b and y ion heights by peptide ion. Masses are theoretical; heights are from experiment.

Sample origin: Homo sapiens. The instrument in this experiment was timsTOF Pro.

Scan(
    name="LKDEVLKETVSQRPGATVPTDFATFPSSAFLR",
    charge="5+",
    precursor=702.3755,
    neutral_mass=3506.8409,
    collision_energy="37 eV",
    peakList=[
    (357.213, 22, "b3"),
    (389.216, 100, "y7^2"),
    (506.309, 16, "y4"),
    (528.800, 43, "b9^2"),
    (593.341, 25, "y5"),
    (680.373, 46, "y6"),
    (698.408, 7, "b6"),
    (777.425, 59, "y7"),
    (826.503, 20, "b7"),
    (924.494, 34, "y8"),
    (927.010, 63, "b17^2"),
    (976.544, 68, "b18^2"),
    (1025.542, 6, "y9"),
    (1075.594, 36, "b20^2"),
    (1133.108, 58, "b21^2"),
    (1133.584, 67, "y21^2")
]
)

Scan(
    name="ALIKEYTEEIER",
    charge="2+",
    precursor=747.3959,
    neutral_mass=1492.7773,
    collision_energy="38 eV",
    peakList=[
    (304.162, 97, "y2"),
    (546.288, 87, "y4"),
    (555.350, 41, "b5"),
    (675.331, 82, "y5"),
    (718.413, 77, "b6"),
    (776.378, 57, "y6"),
    (939.442, 78, "y7"),
    (948.504, 32, "b8"),
    (1068.484, 100, "y8"),
    (1077.546, 85, "b9"),
    (1196.579, 41, "y9"),
    (1309.663, 45, "y10"),
    (1319.673, 25, "b11")
]
)

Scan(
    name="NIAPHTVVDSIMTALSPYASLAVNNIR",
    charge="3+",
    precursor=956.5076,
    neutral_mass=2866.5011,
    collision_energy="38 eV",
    peakList=[
    (288.203, 51, "y2"),
    (299.171, 37, "b3"),
    (402.246, 39, "y3"),
    (443.759, 31, "y8^2"),
    (474.251, 41, "b9^2"),
    (516.289, 51, "y4"),
    (517.767, 35, "b10^2"),
    (533.283, 37, "b5"),
    (574.309, 56, "b11^2"),
    (609.336, 84, "y11^2"),
    (615.357, 47, "y5"),
    (634.331, 22, "b6"),
    (639.829, 33, "b12^2"),
    (652.852, 100, "y12^2"),
    (686.394, 55, "y6"),
    (690.353, 44, "b13^2"),
    (725.872, 24, "b14^2"),
    (733.399, 35, "b7"),
    (744.912, 42, "y14^2"),
    (782.414, 41, "b15^2"),
    (795.436, 26, "y15^2"),
    (799.478, 4, "y7"),
    (825.930, 40, "b16^2"),
    (886.510, 22, "y8"),
    (947.495, 18, "b9"),
    (957.548, 48, "y9"),
    (991.506, 29, "b19^2"),
    (1034.526, 21, "b10"),
    (1091.564, 28, "b21^2"),
    (1120.611, 17, "y10"),
    (1147.611, 25, "b11"),
    (1176.617, 33, "b23^2"),
    (1217.664, 58, "y11"),
    (1278.651, 21, "b12"),
    (1304.696, 10, "y12"),
    (1379.699, 37, "b13"),
    (1417.780, 33, "y13"),
    (1563.820, 14, "b15"),
    (1650.852, 15, "b16")
]
)

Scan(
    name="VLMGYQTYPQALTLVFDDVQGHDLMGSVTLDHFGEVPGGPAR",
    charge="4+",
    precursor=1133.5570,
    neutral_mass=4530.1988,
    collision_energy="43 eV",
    peakList=[
    (554.305, 49, "y6"),
    (564.285, 87, "b5"),
    (692.344, 83, "b6"),
    (793.391, 100, "b7"),
    (956.455, 40, "b8"),
    (1125.042, 97, "y22^2"),
    (1296.119, 52, "y25^2")
]
)